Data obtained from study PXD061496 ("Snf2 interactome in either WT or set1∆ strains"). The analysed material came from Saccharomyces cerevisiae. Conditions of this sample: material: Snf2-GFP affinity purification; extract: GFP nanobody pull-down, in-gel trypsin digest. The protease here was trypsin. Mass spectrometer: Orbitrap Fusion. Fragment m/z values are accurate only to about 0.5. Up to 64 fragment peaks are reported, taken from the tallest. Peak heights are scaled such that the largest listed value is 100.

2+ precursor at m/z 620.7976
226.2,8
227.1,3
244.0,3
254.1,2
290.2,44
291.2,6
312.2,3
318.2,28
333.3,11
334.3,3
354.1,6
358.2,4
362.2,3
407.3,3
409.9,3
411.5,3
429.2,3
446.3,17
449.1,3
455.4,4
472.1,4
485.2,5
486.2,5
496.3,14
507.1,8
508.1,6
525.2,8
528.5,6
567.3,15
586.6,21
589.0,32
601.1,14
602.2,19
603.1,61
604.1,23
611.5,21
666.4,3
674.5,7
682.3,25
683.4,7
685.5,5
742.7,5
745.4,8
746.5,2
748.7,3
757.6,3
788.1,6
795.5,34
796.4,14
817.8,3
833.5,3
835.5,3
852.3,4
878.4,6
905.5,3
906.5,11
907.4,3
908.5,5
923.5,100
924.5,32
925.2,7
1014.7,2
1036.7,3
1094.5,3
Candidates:
- (+57.02)-M(+15.99)IQLDAYGEK - 85%
Elemental formula: C53H85N13O19S
Protein match: SWI/SNF global transcription activator complex subunit SWP82 (SWP82, P43554)
Protein positions: 89-98
Species: Saccharomyces cerevisiae
Precursor neutral mass: 1239.581 Da
Order taken from the database: G8-E9
Matched peaks:
m/z 290.2: a2
m/z 318.2: b2
m/z 333.3: y3
m/z 429.2: b3-NH3
m/z 446.3: b3
m/z 496.3: y4
m/z 567.3: y5
m/z 674.5: b5
m/z 682.3: y6
m/z 683.4: y6 13C
m/z 745.4: b6
m/z 746.5: b6 13C
m/z 795.5: y7
m/z 796.4: y7 13C
m/z 905.5: y8-H2O
m/z 906.5: y8-NH3
m/z 907.4: y8-NH3 13C
m/z 908.5: b7
m/z 923.5: y8
m/z 924.5: y8 13C
m/z 1036.7: y9
m/z 1094.5: b9